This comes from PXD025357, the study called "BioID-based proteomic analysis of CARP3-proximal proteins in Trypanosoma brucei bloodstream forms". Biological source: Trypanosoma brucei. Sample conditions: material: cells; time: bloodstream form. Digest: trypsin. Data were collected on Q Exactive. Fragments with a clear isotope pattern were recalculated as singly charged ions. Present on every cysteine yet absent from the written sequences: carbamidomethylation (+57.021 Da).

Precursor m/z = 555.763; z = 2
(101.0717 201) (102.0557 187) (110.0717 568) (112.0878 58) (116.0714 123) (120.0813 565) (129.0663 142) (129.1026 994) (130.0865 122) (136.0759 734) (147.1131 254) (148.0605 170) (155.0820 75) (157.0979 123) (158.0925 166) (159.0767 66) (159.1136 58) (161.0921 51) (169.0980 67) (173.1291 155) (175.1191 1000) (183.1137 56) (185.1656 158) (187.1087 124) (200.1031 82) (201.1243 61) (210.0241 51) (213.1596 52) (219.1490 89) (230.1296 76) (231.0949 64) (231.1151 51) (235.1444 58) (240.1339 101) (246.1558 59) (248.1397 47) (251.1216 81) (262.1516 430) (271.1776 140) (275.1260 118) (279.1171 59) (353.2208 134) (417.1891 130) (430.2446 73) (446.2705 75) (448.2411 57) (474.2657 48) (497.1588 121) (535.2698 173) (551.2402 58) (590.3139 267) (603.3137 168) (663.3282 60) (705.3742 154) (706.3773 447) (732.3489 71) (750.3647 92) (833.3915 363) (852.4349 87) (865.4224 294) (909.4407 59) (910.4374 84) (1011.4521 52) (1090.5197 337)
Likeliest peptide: VSSSSGASAAMR
Confidence: 0.99
Chemical formula: C42H75N15O18S
Monoisotopic mass: 1109.5135 Da
Matched intensity: 18%
Species: Trypanosoma brucei
Measured neutral mass: 1109.511 Da
Peptide ends: one end was not made by the enzyme
Order not shown by the fragments: G6-A7, A9-M11
Fragment ions: {"y1": 175.1191, "y5": 535.2698, "y1-NH3": 158.0925, "b2": 187.1087, "y8": 750.3647, "y8-H2O": 732.3489, "b2-H2O": 169.0980, "y7": 663.3282, "a2": 159.1136, "immonium R-NH3": 112.0878, "y4": 448.2411, "y11": 1011.4521}